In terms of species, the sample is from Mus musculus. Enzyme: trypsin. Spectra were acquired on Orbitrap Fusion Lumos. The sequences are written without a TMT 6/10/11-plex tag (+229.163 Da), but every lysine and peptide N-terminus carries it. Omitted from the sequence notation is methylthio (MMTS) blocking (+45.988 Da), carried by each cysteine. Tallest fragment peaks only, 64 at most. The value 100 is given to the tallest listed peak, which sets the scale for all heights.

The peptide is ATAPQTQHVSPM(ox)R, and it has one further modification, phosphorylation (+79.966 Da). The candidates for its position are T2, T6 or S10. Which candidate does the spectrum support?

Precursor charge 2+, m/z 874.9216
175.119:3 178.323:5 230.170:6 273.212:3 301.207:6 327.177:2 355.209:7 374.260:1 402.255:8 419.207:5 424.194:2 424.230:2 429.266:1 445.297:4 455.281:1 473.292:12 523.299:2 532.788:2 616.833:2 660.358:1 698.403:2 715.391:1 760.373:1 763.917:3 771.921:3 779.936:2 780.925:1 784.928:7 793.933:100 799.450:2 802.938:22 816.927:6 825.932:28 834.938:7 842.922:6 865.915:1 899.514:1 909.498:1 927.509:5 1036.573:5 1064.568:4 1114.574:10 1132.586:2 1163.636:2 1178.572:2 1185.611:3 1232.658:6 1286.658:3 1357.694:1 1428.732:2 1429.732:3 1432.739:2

Ion(s) b8++ at 532.788, b7 at 927.509 and b8 at 1064.568: match for S10, no match for T6. Localization to S10 is in line with b2 at 402.255, b3 at 473.292 and b7 at 927.509; localization to T2 is not. The peptide is ATAPQTQHVS(ph)PM(ox)R; the site is S10.

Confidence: very strong
Assigned peaks: y1 = 175.119, cleaved tag = 230.170, a1 = 273.212, b1 = 301.207, y3-CH4SO = 355.209, a2 = 374.260, b2 = 402.255, y3 = 419.207, a3 = 445.297, b3-H2O = 455.281, b3 = 473.292, b8++ = 532.788, b10-H3PO4++ = 616.833, b5 = 698.403, b6 = 799.450, parent-H3PO4++ = 825.932, parent-CH4SO++ = 842.922, parent-H2O++ = 865.915, a7 = 899.514, b7-H2O = 909.498, b7 = 927.509, a8 = 1036.573, b8 = 1064.568, b9 = 1163.636, y10-H3PO4 = 1178.572, b10-H3PO4 = 1232.658